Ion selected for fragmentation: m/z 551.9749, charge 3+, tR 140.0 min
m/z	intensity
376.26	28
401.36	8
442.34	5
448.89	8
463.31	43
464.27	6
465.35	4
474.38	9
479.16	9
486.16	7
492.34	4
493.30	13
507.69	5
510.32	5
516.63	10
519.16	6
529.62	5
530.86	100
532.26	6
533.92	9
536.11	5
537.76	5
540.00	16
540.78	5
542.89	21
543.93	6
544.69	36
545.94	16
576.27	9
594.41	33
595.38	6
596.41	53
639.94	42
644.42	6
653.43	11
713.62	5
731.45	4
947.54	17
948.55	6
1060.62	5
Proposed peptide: (tmt)-LVSESSDIMSK(tmt) (0.99)
Chemical formula: C65[13C]8H126N14[15N]2O24S; Cleavages seen: 5 of 10; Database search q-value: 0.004; Observed mass: 1652.903 Da
Interpreted peaks:
376.26	28	y1
401.36	8	unassigned
442.34	5	b2
448.89	8	unassigned
463.31	43	y2
464.27	6	y2 isotope
465.35	4	unassigned
474.38	9	b7^2+
479.16	9	unassigned
486.16	7	unassigned
492.34	4	unassigned
493.30	13	unassigned
507.69	5	unassigned
510.32	5	unassigned
516.63	10	unassigned
519.16	6	unassigned
529.62	5	unassigned
530.86	100	b8^2+
532.26	6	unassigned
533.92	9	unassigned
536.11	5	unassigned
537.76	5	unassigned
540.00	16	unassigned
540.78	5	unassigned
542.89	21	unassigned
543.93	6	unassigned
544.69	36	unassigned
545.94	16	unassigned
576.27	9	y3-18
594.41	33	y3
595.38	6	y3 isotope
596.41	53	b9^2+
639.94	42	b10^2+
644.42	6	unassigned
653.43	11	unassigned
713.62	5	unassigned
731.45	4	unassigned
947.54	17	b7
948.55	6	b7 isotope
1060.62	5	b8

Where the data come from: Taxonomy: Rattus norvegicus. Recorded for this sample: strain: Han Wistar (RjHan:WI); time: 12 weeks on diet; diet: CDAA and CSAA animals mixed in one TMT plex. The digestion used trypsin. Mass spectrometer: Orbitrap Fusion Lumos. Fragmentation method: CID. The fragment scans are low resolution (about ±0.5 m/z).